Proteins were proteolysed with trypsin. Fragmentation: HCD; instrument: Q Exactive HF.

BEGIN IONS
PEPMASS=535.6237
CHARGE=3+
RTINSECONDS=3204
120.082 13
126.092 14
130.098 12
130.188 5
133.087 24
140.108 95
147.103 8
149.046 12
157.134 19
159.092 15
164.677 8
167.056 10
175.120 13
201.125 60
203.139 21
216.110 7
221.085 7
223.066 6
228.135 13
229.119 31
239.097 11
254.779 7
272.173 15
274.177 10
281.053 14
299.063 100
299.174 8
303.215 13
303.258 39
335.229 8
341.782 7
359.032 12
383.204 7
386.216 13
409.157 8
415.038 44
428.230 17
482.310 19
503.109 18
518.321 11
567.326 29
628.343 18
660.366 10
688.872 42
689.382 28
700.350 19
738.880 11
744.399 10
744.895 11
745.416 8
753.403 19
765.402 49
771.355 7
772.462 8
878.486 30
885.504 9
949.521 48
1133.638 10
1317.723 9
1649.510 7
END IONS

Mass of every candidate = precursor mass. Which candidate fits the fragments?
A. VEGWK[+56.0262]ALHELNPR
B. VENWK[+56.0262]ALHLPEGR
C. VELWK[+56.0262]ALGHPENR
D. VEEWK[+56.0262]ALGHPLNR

Answer: A
The counts of b and y ions that match are 14 for A, 4 for B, 4 for C and 4 for D.

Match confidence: high
Labelled peaks: [(159.09, "imm W"), (175.12, "y1"), (201.13, "a2"), (229.12, "b2"), (272.17, "y2"), (383.20, "y6(2+)"), (386.22, "y3"), (428.23, "internal-GWK[+56.0262]"), (567.33, "y9(2+)"), (628.34, "y5"), (660.37, "y10(2+)"), (688.87, "y11(2+)"), (744.40, "y12-18(2+)"), (744.90, "y12-18(2+) 13C"), (753.40, "y12(2+)"), (765.40, "y6"), (878.49, "y7"), (949.52, "y8"), (1133.64, "y9")]